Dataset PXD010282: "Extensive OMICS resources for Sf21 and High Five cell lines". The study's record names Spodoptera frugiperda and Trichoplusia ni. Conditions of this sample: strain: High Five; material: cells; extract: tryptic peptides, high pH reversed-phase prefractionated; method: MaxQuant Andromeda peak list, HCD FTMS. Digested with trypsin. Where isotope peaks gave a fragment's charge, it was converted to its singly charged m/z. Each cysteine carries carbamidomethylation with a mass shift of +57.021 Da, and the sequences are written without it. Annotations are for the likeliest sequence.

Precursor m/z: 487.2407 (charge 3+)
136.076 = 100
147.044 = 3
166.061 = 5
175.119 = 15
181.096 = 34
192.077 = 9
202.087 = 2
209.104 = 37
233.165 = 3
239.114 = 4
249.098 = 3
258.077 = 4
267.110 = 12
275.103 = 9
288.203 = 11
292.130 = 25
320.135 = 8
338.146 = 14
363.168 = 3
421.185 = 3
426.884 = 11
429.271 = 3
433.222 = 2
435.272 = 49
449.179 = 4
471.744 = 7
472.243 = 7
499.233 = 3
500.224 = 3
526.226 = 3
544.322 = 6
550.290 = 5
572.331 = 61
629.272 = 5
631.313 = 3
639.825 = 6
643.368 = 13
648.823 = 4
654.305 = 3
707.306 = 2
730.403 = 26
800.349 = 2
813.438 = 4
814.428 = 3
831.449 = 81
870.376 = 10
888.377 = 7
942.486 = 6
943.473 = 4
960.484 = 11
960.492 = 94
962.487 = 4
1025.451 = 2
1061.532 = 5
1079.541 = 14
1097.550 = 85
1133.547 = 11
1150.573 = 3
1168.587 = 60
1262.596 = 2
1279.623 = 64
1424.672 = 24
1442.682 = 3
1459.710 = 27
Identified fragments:
* 175.12 = y1 +R
* 288.20 = y2 +I
* 435.27 = y3 +F
* 572.33 = y4 +H
* 643.37 = y5 +A
* 730.40 = y6 +S
* 831.45 = y7 +T
* 960.49 = y8 +E
* 1097.55 = y9 +H
* 1168.59 = y10 +A
* 648.82 = y11++ +Q
* 292.13 = b2 +YQ
* 363.17 = b3 +A
* 500.22 = b4 +H
* 629.27 = b5 +E
* 1025.45 = b9
* 813.44 = y7-H2O
* 814.43 = y7-NH3
* 942.49 = y8-H2O
* 943.47 = y8-NH3
* 471.74 = y8-H2O++
* 1079.54 = y9-H2O
* 1150.57 = y10-H2O
* 1279.62 = y11-NH3
* 639.83 = y11-H2O++
* 275.10 = b2-NH3
* 870.38 = b8-H2O
* 1459.71 = precursor
* 209.10 = AH internal
* 239.11 = HE-CO internal
* 249.10 = HE-H2O internal
* 267.11 = HE internal
* 320.14 = AHE-H2O internal
* 338.15 = AHE internal
* 136.08 = imm Y
* 472.24 = y8-H2O++ isotope
Shortlist:
1. YQAHETSAHFIR (very high, 99%)
Modifications: none | Error: -0.1 ppm | Explained intensity: 83% | Bond coverage: 11 of 11 | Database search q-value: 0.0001 | Neutral mass: 1458.700 Da